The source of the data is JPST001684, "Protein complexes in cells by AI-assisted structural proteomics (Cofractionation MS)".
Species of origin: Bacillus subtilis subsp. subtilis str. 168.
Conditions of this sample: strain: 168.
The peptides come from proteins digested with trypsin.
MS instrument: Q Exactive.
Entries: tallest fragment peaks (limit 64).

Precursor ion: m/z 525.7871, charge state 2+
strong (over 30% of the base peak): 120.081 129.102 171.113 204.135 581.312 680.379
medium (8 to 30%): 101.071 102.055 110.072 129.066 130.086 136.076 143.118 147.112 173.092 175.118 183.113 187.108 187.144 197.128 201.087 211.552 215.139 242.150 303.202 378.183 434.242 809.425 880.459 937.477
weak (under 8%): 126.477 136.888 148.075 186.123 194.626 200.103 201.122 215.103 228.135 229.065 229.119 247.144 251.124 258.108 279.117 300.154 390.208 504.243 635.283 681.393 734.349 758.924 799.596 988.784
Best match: LGAQ[Deamidated]VFMVGK
Confidence: 0.99
Mods: deamidation on Q4
Theoretical neutral mass: 1049.5580 Da
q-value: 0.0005
Protein: Ribokinase (rbsK, P36945)
Protein positions: 51-60
Protein's organism: Bacillus subtilis
Precursor neutral mass: 1049.560 Da
Stretches of unproven order: none
Marked peaks: 101.071 (int. GA-CO); 120.081 (imm F); 129.066 (int. GA); 129.102 (y1-H2O+); 130.086 (y1-NH3+); 143.118 (a2+); 147.112 (y1+); 171.113 (b2+); 173.092 (int. AQ[Deamidated]-CO); 186.123 (y2-H2O+); 187.108 (y2-NH3+); 201.087 (int. AQ[Deamidated]); 201.122 (int. Q[Deamidated]V-CO); 204.135 (y2+); 229.119 (int. Q[Deamidated]V); 242.150 (b3+); 247.144 (int. VF); 258.108 (int. GAQ[Deamidated]); 279.117 (int. FM); 300.154 (int. AQ[Deamidated]V); 303.202 (y3+); 378.183 (int. VFM); 434.242 (y4+); 581.312 (y5+); 680.379 (y6+); 809.425 (y7+); 880.459 (y8+); 937.477 (y9+)